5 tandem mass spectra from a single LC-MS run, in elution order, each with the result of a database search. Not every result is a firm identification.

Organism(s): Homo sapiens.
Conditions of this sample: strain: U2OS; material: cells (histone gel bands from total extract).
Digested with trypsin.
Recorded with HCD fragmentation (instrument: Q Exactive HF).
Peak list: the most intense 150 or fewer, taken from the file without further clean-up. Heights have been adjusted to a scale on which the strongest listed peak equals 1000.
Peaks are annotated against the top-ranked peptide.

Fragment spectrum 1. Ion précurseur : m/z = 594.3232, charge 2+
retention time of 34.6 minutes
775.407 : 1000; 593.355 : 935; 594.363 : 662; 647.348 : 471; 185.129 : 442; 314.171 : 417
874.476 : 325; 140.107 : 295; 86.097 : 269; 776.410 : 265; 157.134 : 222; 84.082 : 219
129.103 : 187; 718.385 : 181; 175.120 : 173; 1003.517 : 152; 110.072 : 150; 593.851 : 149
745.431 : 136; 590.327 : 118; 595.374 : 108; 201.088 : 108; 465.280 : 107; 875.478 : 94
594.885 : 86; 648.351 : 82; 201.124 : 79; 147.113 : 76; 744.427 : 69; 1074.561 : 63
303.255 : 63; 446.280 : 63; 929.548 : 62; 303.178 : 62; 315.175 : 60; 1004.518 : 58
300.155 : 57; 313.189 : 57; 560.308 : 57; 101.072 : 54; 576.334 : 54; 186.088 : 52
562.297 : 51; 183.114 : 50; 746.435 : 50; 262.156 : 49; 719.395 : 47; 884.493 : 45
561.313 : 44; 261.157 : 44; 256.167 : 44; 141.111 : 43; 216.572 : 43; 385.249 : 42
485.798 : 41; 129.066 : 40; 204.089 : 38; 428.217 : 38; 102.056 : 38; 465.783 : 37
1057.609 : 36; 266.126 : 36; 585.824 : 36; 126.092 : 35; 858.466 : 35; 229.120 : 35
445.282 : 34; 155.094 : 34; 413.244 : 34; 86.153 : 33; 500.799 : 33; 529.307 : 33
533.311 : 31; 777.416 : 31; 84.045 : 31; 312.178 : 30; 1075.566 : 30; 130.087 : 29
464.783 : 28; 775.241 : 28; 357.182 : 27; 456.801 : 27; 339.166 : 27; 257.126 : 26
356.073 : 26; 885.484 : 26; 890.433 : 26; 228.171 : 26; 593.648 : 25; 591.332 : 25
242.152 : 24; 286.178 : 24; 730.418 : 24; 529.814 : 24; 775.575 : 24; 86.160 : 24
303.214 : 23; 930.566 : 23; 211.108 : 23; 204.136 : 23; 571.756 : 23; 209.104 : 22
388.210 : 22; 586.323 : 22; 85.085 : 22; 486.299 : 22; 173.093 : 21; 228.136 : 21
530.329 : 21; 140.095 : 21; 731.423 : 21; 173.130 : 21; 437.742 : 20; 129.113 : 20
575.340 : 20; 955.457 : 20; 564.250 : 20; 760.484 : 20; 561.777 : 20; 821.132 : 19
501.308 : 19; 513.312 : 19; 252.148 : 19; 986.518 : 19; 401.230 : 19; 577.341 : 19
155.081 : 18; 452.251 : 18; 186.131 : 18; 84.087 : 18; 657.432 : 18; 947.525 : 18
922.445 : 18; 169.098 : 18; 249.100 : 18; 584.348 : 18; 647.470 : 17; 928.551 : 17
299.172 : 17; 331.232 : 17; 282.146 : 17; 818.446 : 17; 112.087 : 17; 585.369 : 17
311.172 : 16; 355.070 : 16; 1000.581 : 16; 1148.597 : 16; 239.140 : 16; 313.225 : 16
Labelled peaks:
m/z 175.120: y1 +R
m/z 262.156: y2 +S
m/z 446.280: y3 +K(prop)
m/z 533.311: y4 +S
m/z 590.327: y5 +G
m/z 647.348: y6 +G
m/z 718.385: y7 +A
m/z 775.407: y8 +G
m/z 388.210: y8^2
m/z 874.476: y9 +V
m/z 437.742: y9^2
m/z 1003.517: y10 +E
m/z 1074.561: y11 +A
m/z 185.129: b2 +IA
m/z 314.171: b3 +E
m/z 413.244: b4 +V
m/z 452.251: b5-18
m/z 157.134: a2
m/z 286.178: a3
m/z 101.072: internal GA-28
m/z 129.066: internal GA
m/z 173.093: internal AE-28
m/z 186.088: internal GAG
m/z 201.088: internal AE
m/z 201.124: internal EV-28
m/z 211.108: internal EV-18
m/z 228.136: internal VGA
m/z 229.120: internal EV
m/z 282.146: internal AEV-18
m/z 300.155: internal AEV
m/z 84.045: E-18 immonium
m/z 86.097: L/I immonium
m/z 102.056: E immonium
m/z 112.087: R-17 immonium
m/z 129.113: R immonium
m/z 186.131: b2 isotope
m/z 315.175: b3 isotope
m/z 591.332: y5 isotope
m/z 648.351: y6 isotope
m/z 719.395: y7 isotope
m/z 776.410: y8 isotope
m/z 777.416: y8 2nd isotope
m/z 875.478: y9 isotope
m/z 1004.518: y10 isotope
m/z 1075.566: y11 isotope
Rank 1: IAEVGAGGSK(prop)SR
Posterior probability: 90%
Precursor error: +1.0 ppm

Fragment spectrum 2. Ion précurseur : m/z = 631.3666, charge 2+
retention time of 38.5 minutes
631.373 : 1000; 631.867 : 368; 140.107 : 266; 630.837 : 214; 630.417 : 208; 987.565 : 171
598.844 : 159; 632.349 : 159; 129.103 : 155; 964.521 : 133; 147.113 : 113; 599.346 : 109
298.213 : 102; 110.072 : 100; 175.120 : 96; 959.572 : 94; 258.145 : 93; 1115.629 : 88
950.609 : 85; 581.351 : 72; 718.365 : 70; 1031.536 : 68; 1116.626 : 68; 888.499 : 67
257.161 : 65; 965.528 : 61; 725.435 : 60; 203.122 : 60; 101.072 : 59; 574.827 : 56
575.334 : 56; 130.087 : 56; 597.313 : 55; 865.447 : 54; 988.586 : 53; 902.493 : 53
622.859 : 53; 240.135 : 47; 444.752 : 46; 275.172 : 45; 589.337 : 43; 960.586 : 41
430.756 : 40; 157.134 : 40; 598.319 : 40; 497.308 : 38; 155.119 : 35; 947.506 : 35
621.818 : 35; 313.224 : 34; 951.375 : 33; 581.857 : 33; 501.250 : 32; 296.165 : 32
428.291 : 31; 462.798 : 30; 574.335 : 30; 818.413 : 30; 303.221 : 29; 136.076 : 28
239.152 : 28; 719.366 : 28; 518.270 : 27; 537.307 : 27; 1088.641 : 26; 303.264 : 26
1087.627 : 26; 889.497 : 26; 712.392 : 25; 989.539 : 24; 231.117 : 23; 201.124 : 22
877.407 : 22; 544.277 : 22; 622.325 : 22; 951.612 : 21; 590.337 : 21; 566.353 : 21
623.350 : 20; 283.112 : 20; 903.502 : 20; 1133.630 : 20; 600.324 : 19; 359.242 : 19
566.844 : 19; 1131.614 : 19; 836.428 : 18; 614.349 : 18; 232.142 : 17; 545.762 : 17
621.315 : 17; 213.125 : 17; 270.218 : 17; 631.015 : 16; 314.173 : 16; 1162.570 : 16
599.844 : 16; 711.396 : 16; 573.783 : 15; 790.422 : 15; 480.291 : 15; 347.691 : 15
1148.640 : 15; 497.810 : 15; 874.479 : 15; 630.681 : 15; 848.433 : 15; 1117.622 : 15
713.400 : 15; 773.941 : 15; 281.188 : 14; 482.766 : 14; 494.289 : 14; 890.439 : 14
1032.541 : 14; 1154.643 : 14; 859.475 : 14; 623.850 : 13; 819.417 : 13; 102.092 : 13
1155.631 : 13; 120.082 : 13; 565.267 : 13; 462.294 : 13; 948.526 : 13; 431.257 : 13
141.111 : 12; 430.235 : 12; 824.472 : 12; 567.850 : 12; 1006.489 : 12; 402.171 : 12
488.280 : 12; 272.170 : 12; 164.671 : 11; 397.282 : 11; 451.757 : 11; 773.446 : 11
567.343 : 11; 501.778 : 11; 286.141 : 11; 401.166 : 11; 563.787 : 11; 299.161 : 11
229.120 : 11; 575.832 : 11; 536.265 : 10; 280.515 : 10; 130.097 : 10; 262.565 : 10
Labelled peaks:
m/z 147.113: y1 +K
m/z 275.172: y2 +Q
m/z 537.307: y4 +YV
m/z 865.447: y7 +GRD
m/z 964.521: y8 +V
m/z 482.766: y8^2
m/z 1148.640: y9 +K(prop)
m/z 574.827: y9^2
m/z 298.213: b2 +IK(prop)
m/z 397.282: b3 +V
m/z 725.435: b6 +GRD
m/z 888.499: b7 +Y
m/z 444.752: b7^2
m/z 987.565: b8 +V
m/z 494.289: b8^2
m/z 1115.629: b9 +Q
m/z 129.103: y1-18
m/z 130.087: y1-17
m/z 257.161: y2-18
m/z 258.145: y2-17
m/z 790.422: y6-18
m/z 848.433: y7-17
m/z 947.506: y8-17
m/z 1131.614: y9-17
m/z 281.188: b2-17
m/z 270.218: a2
m/z 959.572: a8
m/z 1087.627: a9
m/z 622.859: p-17^2
m/z 631.373: p^2
m/z 101.072: Q immonium
m/z 136.076: Y immonium
m/z 889.497: b7 isotope
m/z 965.528: y8 isotope
m/z 1116.626: b9 isotope
m/z 1117.622: b9 2nd isotope
Rank 1: IK(prop)VGRDYVQK
Posterior probability: 90%
Precursor error: -0.3 ppm

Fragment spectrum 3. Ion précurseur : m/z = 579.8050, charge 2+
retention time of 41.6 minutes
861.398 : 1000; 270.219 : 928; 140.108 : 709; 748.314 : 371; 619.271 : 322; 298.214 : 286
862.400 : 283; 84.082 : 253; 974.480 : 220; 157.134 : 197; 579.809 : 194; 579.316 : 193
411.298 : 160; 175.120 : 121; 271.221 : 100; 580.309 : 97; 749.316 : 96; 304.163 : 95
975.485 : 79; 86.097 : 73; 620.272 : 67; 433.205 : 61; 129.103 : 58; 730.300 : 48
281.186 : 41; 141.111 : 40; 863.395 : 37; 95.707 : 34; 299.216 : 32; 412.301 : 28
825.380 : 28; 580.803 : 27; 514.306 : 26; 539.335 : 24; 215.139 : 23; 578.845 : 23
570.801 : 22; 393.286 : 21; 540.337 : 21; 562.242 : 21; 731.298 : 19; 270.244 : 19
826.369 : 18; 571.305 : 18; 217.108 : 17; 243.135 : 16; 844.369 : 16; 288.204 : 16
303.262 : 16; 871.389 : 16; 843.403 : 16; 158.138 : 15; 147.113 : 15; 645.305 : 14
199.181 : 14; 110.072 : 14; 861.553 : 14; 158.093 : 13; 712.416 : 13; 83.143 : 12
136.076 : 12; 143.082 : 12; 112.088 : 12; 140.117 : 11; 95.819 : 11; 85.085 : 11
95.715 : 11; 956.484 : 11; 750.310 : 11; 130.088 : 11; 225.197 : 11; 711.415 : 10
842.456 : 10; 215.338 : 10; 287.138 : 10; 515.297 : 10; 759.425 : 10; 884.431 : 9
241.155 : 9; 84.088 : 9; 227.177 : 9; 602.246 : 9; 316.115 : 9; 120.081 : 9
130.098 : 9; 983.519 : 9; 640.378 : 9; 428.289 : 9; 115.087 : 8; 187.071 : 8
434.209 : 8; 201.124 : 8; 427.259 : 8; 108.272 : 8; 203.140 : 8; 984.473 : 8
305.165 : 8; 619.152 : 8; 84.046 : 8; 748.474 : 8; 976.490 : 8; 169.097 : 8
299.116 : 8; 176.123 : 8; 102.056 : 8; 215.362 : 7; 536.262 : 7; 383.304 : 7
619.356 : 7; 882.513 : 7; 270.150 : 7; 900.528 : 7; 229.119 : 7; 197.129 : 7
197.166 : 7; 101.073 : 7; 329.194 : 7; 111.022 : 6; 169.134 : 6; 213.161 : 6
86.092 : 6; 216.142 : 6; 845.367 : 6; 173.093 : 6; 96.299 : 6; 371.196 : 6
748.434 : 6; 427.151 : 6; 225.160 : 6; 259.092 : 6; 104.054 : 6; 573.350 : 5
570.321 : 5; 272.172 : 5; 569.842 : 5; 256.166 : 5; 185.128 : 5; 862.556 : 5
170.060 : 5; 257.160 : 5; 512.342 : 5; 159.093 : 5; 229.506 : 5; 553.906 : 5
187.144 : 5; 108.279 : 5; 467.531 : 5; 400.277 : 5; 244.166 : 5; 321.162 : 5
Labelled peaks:
m/z 175.120: y1 +R
m/z 304.163: y2 +E
m/z 433.205: y3 +E
m/z 619.271: y5 +GE
m/z 748.314: y6 +E
m/z 861.398: y7 +L
m/z 974.480: y8 +L
m/z 298.214: b2 +K(prop)L
m/z 411.298: b3 +L
m/z 158.093: y1-17
m/z 287.138: y2-17
m/z 602.246: y5-17
m/z 730.300: y6-18
m/z 844.369: y7-17
m/z 281.186: b2-17
m/z 393.286: b3-18
m/z 157.134: a1
m/z 270.219: a2
m/z 383.304: a3
m/z 570.801: p-18^2
m/z 579.809: p^2
m/z 187.071: internal EG
m/z 199.181: internal LL-28
m/z 215.139: internal LE-28
m/z 227.177: internal LL
m/z 243.135: internal LE
m/z 259.092: internal EE
m/z 316.115: internal EGE
m/z 84.046: E-18 immonium
m/z 86.097: L/I immonium
m/z 102.056: E immonium
m/z 112.088: R-17 immonium
m/z 158.138: a1 isotope
m/z 176.123: y1 isotope
m/z 216.142: internal LE-28 isotope
m/z 271.221: a2 isotope
m/z 299.216: b2 isotope
m/z 305.165: y2 isotope
m/z 412.301: b3 isotope
m/z 434.209: y3 isotope
m/z 571.305: p-18^2 isotope
m/z 580.309: p^2 isotope
m/z 620.272: y5 isotope
m/z 731.298: y6-18 isotope
m/z 749.316: y6 isotope
m/z 845.367: y7-17 isotope
m/z 862.400: y7 isotope
m/z 975.485: y8 isotope
m/z 976.490: y8 2nd isotope
Rank 1: K(prop)LLEGEEER
Posterior probability: 85%
Precursor error: +2.3 ppm

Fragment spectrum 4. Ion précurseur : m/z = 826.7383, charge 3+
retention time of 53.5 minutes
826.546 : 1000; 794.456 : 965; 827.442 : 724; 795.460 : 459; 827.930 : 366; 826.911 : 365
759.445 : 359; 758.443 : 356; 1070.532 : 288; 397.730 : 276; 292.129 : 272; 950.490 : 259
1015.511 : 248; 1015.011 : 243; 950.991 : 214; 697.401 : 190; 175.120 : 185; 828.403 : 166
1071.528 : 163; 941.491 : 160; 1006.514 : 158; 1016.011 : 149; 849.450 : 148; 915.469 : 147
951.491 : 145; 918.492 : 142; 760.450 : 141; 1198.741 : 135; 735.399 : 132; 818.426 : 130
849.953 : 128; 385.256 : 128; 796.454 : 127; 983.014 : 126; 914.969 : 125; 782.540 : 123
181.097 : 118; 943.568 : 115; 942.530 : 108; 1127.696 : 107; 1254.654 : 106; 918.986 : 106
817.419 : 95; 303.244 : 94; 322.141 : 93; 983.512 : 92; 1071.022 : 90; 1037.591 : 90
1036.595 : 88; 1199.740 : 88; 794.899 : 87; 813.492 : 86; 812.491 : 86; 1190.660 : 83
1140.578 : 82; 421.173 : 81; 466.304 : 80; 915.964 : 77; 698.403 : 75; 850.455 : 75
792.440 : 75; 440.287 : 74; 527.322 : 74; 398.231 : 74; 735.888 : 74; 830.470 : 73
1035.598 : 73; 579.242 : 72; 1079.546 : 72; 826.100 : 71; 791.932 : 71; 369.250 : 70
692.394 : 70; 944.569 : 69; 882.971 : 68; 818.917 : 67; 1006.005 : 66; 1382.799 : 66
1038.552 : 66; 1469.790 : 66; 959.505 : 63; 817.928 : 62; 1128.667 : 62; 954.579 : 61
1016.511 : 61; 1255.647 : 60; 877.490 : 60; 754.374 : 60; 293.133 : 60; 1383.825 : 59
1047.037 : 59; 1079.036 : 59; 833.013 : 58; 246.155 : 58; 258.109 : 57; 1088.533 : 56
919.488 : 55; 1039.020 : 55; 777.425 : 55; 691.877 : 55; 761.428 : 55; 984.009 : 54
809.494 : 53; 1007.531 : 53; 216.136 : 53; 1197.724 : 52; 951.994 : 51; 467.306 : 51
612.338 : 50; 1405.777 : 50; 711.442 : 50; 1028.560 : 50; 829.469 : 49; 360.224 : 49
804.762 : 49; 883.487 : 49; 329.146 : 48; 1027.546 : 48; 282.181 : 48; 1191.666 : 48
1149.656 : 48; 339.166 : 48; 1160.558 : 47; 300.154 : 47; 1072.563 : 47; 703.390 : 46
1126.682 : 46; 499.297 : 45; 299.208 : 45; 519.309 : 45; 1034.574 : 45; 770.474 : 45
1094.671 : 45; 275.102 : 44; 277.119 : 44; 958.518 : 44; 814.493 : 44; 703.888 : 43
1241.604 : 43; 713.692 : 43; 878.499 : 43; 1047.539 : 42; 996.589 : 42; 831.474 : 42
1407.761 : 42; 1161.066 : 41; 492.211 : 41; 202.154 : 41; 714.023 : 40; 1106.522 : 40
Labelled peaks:
m/z 175.120: y1 +R
m/z 385.256: y3 +PI
m/z 499.297: y4 +N
m/z 697.401: y6 +PT
m/z 794.456: y7 +P
m/z 397.730: y7^2
m/z 941.491: y8 +M(ox)
m/z 1070.532: y9 +E
m/z 1254.654: y10 +K(prop)
m/z 691.877: y11^2 +K
m/z 1469.790: y12 +S
m/z 735.399: y12^2
m/z 791.932: y13^2 +I
m/z 849.450: y14^2 +D
m/z 914.969: y15^2 +M
m/z 950.490: y16^2 +A
m/z 1015.011: y17^2 +E
m/z 1079.036: y18^2 +Q
m/z 322.141: b3 +SAY
m/z 579.242: b5 +QE
m/z 777.425: y7-17
m/z 877.490: y8-64
m/z 1190.660: y10-64
m/z 1405.777: y12-64
m/z 882.971: y15-64^2
m/z 918.492: y16-64^2
m/z 983.014: y17-64^2
m/z 1006.005: y17-18^2
m/z 1047.037: y18-64^2
m/z 329.146: internal QEA
m/z 421.173: internal YQE
m/z 492.211: internal AYQE
m/z 398.231: y7^2 isotope
m/z 698.403: y6 isotope
m/z 792.440: y13^2 isotope
m/z 795.460: y7 isotope
m/z 849.953: y14^2 isotope
m/z 850.455: y14^2 2nd isotope
m/z 878.499: y8-64 isotope
m/z 915.469: y15^2 isotope
m/z 915.964: y15^2 2nd isotope
m/z 918.986: y16-64^2 isotope
m/z 919.488: y16-64^2 2nd isotope
m/z 950.991: y16^2 isotope
m/z 951.491: y16^2 2nd isotope
m/z 951.994: y16^2 3rd isotope
m/z 983.512: y17-64^2 isotope
m/z 984.009: y17-64^2 2nd isotope
m/z 1015.511: y17^2 isotope
m/z 1016.011: y17^2 2nd isotope
m/z 1016.511: y17^2 3rd isotope
m/z 1047.539: y18-64^2 isotope
m/z 1071.528: y9 isotope
m/z 1079.546: y18^2 isotope
m/z 1191.666: y10-64 isotope
m/z 1255.647: y10 isotope
Rank 1: SAYQEAMDISKK(prop)EM(ox)PPTNPIR
Posterior probability: 85%
Runners-up: SAYQEAMDISK(prop)KEM(ox)PPTNPIR (5%)
Too few site-determining ions to place the modification firmly.
Precursor error: +0.0 ppm

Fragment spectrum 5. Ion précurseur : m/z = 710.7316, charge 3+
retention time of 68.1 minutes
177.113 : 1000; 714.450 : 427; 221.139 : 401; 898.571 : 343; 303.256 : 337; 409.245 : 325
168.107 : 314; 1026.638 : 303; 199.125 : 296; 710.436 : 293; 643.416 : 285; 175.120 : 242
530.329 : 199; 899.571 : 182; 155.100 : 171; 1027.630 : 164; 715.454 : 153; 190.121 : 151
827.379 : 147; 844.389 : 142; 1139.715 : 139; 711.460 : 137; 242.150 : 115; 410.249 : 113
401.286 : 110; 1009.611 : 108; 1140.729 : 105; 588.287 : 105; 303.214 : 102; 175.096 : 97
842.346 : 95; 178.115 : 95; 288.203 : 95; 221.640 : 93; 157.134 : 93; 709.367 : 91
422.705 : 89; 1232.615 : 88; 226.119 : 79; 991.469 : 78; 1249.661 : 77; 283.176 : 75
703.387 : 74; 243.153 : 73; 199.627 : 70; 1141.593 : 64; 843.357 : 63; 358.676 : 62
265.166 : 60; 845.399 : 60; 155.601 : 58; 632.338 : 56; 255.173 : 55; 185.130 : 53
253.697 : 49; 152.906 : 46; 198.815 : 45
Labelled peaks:
m/z 175.120: y1 +R
m/z 288.203: y2 +L
m/z 401.286: y3 +I
m/z 530.329: y4 +E
m/z 643.416: y5 +L
m/z 714.450: y6 +A
m/z 898.571: y7 +K(prop)
m/z 1026.638: y8 +Q
m/z 1139.715: y9 +L
m/z 185.130: b1 +(prop)-K
m/z 242.150: b2 +G
m/z 588.287: b5 +NTM
m/z 358.676: b6^2 +Q
m/z 844.389: b7 +Q
m/z 422.705: b7^2
m/z 991.469: b8 +F
m/z 1232.615: b10 +LQ
m/z 1009.611: y8-17
m/z 827.379: b7-17
m/z 157.134: a1
m/z 715.454: y6 isotope
m/z 845.399: b7 isotope
m/z 899.571: y7 isotope
Rank 1: (prop)-KGNTMQQFLQK(prop)ALEILR
Posterior probability: 65%
Runners-up: K(prop)GNTMQQFLQK(prop)ALEILR (25%)
Too few site-determining ions to place the modification firmly.